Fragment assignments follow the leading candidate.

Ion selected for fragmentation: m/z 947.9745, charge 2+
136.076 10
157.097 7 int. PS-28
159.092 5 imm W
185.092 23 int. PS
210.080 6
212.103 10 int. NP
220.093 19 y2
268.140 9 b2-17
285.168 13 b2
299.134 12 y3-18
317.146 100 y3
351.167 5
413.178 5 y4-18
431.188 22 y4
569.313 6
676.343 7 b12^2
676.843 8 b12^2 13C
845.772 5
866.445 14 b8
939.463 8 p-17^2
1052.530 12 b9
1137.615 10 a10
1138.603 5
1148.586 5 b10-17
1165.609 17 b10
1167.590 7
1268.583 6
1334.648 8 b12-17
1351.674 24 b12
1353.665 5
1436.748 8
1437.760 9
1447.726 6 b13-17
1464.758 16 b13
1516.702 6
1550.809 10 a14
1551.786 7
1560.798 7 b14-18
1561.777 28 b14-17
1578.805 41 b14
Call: QRPGQGLEWIGEINPSN
Confidence in the match: 0.99
Mods: none
Formula: C82H127N25O27
Error: +0.6 ppm
Explained intensity: 84%
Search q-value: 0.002
Neutral mass: 1893.934 Da
Peptide ends: one end was not made by the enzyme
Stretches of unproven order: Q1-R2, P3-E8, G11-E12, S16-N17

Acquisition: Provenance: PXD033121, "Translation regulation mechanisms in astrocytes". The sample originates from Mus musculus. Enzyme: trypsin. Fragmentation was carried out by HCD, with Q Exactive HF as the instrument.